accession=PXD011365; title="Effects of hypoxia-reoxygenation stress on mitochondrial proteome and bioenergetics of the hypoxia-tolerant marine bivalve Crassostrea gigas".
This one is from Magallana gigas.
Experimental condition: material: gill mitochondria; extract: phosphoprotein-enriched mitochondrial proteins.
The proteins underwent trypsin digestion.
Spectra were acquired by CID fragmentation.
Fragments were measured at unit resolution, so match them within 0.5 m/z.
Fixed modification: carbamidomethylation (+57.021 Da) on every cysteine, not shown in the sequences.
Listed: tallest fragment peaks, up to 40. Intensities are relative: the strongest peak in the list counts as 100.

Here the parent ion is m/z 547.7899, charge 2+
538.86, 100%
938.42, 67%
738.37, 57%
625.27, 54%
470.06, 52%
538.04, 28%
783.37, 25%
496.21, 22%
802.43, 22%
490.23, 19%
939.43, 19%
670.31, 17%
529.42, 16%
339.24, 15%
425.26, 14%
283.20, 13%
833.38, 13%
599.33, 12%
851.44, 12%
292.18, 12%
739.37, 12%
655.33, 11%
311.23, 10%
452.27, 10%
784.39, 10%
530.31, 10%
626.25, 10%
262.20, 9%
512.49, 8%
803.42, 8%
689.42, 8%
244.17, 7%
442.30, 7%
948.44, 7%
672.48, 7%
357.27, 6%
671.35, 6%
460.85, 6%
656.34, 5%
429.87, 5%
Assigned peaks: 262.20 is y2 +DK, 425.26 is y3 +Y, 496.21 is y4 +A, 625.27 is y5 +E, 738.37 is y6 +L, 851.44 is y7 +L, 938.42 is y8 +S, 470.06 is y8²⁺, 357.27 is b4, 599.33 is b6 +LE, 670.31 is b7 +A, 833.38 is b8 +Y, 948.44 is b9 +D, 460.85 is y8-H2O²⁺, 339.24 is b4-H2O, 452.27 is b5-H2O, 442.30 is a5, 538.86 is precursor-H2O²⁺, 626.25 is y5+i, 671.35 is b7+i, 739.37 is y6+i, 939.43 is y8+i
Likeliest peptide: GVSLLEAYDK (prob. 0.99)
Modifications: none; Mass error: -0.3 ppm; Intensity explained: 70%; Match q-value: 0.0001; Order taken from the database: G1-V2